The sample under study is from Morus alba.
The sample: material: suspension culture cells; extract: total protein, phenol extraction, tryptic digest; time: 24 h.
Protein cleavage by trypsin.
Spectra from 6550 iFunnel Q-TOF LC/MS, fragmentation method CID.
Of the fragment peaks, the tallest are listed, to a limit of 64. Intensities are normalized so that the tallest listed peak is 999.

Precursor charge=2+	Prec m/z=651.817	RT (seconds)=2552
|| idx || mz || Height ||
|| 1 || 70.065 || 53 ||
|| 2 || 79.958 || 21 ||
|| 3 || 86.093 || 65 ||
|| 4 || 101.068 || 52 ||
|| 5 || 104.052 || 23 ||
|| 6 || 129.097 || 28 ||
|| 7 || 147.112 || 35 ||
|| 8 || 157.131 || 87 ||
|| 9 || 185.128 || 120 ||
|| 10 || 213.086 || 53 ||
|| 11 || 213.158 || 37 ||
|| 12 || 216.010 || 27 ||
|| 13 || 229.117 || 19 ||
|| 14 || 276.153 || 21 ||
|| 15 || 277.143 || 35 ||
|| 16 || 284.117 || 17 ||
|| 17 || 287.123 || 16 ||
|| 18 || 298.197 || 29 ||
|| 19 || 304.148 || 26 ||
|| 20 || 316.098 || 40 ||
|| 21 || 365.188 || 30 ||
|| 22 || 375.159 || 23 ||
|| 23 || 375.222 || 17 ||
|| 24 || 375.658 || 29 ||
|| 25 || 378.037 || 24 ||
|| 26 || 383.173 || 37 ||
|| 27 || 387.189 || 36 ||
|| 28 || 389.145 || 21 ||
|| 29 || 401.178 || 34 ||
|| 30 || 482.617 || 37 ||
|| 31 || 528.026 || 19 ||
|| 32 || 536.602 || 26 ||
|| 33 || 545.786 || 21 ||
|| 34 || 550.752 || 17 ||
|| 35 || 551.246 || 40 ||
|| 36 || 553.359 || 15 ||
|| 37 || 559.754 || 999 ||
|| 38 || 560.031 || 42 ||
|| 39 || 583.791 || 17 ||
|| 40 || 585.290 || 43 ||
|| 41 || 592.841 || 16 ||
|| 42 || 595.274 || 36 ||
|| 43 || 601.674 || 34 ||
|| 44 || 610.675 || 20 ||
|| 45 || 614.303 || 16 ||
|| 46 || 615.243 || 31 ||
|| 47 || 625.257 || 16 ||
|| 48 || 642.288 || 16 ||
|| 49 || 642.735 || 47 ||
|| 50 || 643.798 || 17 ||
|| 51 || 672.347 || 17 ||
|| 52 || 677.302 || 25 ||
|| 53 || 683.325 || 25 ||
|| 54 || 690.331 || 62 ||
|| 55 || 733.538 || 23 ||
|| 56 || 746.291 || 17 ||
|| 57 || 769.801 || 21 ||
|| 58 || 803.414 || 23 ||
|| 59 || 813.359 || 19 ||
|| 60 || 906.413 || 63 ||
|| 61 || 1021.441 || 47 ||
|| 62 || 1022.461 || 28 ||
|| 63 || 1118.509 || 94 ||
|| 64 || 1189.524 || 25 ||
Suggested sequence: IAPDCIGEEVEK [high, 99%]
Chemical formula: C55H91N13O21S | Intensity explained: 61% | Bond coverage: 9 of 11 | Source protein: Phosphoglycerate kinase (L484_003013, W9QWX1) | Neutral mass: 1301.619 Da | Order taken from the database: G7-E9
Assigned peaks: {"70.065": "immonium P", "147.112": "y1", "157.131": "a2", "185.128": "b2", "213.086": "int. PD", "229.117": "int. EV", "276.153": "y2", "375.222": "y3", "389.145": "int. DCIG", "550.752": "y10-H2O^2", "551.246": "y10-NH3^2", "559.754": "y10^2", "595.274": "y11^2", "615.243": "int. PDCIGE", "690.331": "y6", "803.414": "y7", "906.413": "y8", "1021.441": "y9", "1118.509": "y10", "1189.524": "y11"}